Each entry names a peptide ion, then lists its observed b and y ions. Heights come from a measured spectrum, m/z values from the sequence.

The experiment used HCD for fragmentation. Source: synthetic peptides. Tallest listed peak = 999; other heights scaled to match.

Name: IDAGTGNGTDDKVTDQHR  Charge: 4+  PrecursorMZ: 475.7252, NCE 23
175.119 [40] [y(1)]
220.622 [69] [y(3) 2+]
229.118 [999] [b(2)]
278.135 [10] [y(4) 2+]
300.155 [138] [b(3)]
312.178 [39] [y(2)]
328.659 [49] [y(5) 2+]
333.505 [16] [y(8) 3+]
357.177 [33] [b(4)]
371.848 [17] [y(9) 3+]
378.193 [32] [y(6) 2+]
405.530 [50] [y(10) 3+]
424.537 [123] [y(11) 3+]
440.236 [122] [y(3)]
442.241 [77] [y(7) 2+]
458.225 [60] [b(5)]
462.552 [97] [y(12) 3+]
481.559 [123] [y(13) 3+]
499.754 [167] [y(8) 2+]
515.241 [399] [y(14) 3+]
515.246 [399] [b(6)]
534.249 [513] [y(15) 3+]
555.263 [83] [y(4)]
557.268 [391] [y(9) 2+]
557.928 [836] [y(16) 3+]
575.927 [18] [b(17) 3+]
596.270 [533] [y(17) 3+]
607.792 [250] [y(10) 2+]
629.289 [25] [b(7)]
636.302 [663] [y(11) 2+]
656.311 [181] [y(5)]
686.310 [18] [b(8)]
693.324 [277] [y(12) 2+]
721.835 [804] [y(13) 2+]
730.829 [34] [b(15) 2+]
755.379 [67] [y(6)]
772.358 [251] [y(14) 2+]
800.869 [641] [y(15) 2+]

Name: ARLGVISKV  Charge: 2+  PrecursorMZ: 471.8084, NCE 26
228.146 [36] [b(2)]
246.181 [230] [y(2)]
305.705 [10] [b(6) 2+]
333.213 [202] [y(3)]
341.230 [8] [b(3)]
349.221 [28] [b(7) 2+]
398.251 [15] [b(4)]
413.269 [122] [b(8) 2+]
436.290 [4] [y(8) 2+]
446.297 [46] [y(4)]
497.319 [277] [b(5)]
545.366 [5] [y(5)]
602.387 [11] [y(6)]
610.404 [999] [b(6)]
697.436 [999] [b(7)]
715.471 [50] [y(7)]
825.531 [126] [b(8)]

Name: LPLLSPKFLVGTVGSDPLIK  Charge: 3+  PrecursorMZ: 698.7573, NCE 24
147.113 [167] [y(1)]
211.144 [206] [b(2)]
260.197 [97] [y(2)]
324.228 [218] [b(3)]
414.745 [118] [y(8) 2+]
437.312 [143] [b(4)]
470.334 [362] [y(4)]
493.779 [76] [y(10) 2+]
524.344 [178] [b(5)]
554.860 [64] [b(10) 2+]
585.361 [98] [y(5)]
633.895 [167] [b(12) 2+]
672.393 [156] [y(6)]
683.429 [148] [b(13) 2+]
729.414 [999] [y(7)]
749.492 [69] [b(7)]
812.969 [84] [b(16) 2+]
828.483 [305] [y(8)]
829.480 [311] [y(16) 2+]
886.022 [76] [y(17) 2+]
896.560 [60] [b(8)]
929.530 [137] [y(9)]
942.564 [160] [y(18) 2+]
986.552 [251] [y(10)]
1009.644 [127] [b(9)]
1108.713 [151] [b(10)]